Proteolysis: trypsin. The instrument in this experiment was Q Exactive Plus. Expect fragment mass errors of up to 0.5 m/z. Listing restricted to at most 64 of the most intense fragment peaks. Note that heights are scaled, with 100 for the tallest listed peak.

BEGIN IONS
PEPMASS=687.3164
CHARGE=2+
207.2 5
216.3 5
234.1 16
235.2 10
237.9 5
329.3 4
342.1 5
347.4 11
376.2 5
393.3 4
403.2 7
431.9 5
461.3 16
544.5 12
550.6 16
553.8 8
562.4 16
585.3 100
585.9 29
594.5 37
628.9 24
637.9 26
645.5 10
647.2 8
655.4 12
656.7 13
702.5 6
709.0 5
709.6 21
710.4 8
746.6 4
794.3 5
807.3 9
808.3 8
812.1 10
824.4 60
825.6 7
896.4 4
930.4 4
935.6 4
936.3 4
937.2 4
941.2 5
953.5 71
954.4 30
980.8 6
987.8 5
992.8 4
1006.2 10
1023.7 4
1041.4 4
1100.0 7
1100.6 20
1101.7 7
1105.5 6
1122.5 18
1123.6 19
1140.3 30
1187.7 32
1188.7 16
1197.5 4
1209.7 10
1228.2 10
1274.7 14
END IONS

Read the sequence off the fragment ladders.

The precursor ion at m/z 687.3164 carries charge 2+, so its neutral mass is 1372.618 Da.

y series read C-terminus first; origin at water plus a proton (19.018):
y2 234.1: +215.1 = a gap that may be K/Q + S, or N + T (this step gives no order)
y3 347.4: +113.3 = L/I
y4 461.3: +113.9 = N
y5 562.4: +101.1 = T
y6 709.6: +147.2 = a gap consistent with F, or M(+15.99)
y7 824.4: +114.8 = D
y8 953.5: +129.1 = E
y9 1100.6: +147.1 = F
y10 1187.7: +87.1 = S
y11 1274.7: +87.0 = S
MH+ minus the last y ion: 98.9 = V

With a proton (1.007) as the starting point, the b ladder from the N-terminus reads:
b ion 812.1: +811.1 = an unassigned stretch
b ion 1140.3: +328.2 = an unassigned stretch
From: last b ion; to: whole peptide (MH+ - H2O); difference: 215.3 = a gap that may be K/Q + S, or N + T (this step gives no order)

Combined: VSSFED<gap 147.2>TNL<gap 215.1>. These steps give only the mass of each gap. Leu and Ile weigh the same, so both are written L.

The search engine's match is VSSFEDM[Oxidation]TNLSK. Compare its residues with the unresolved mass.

147.2: M[Oxidation], 147.035 by calculation
215.1: SK, 215.127 by calculation
Its calculated mass is 1372.618 Da, and the precursor gives 1372.618.

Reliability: very high, 99%
Explained peaks:
| m/z | ion |
|---|---|
| 234.1 | y2 |
| 347.4 | y3 |
| 461.3 | y4 |
| 562.4 | y5 |
| 709.6 | y6 |
| 824.4 | y7 |
| 953.5 | y8 |
| 1100.6 | y9 |
| 1187.7 | y10 |
| 594.5 | y10++ |
| 1274.7 | y11 |
| 637.9 | y11++ |
| 812.1 | b7 |
| 1140.3 | b10 |
| 216.3 | y2-H2O |
| 329.3 | y3-H2O |
| 544.5 | y5-H2O |
| 807.3 | y7-NH3 |
| 935.6 | y8-H2O |
| 585.3 | y10-H2O++ |
| 628.9 | y11-H2O++ |
| 403.2 | b4-H2O |
| 647.2 | b6-H2O |
| 794.3 | b7-H2O |
| 1122.5 | b10-H2O |
| 1123.6 | b10-NH3 |
| 1209.7 | b11-H2O |
| 393.3 | a4 |
| 550.6 | b5 or y9++ |
| 825.6 | y7 M+1 |
| 954.4 | y8 M+1 |
| 1101.7 | y9 M+1 |
| 1188.7 | y10 M+1 |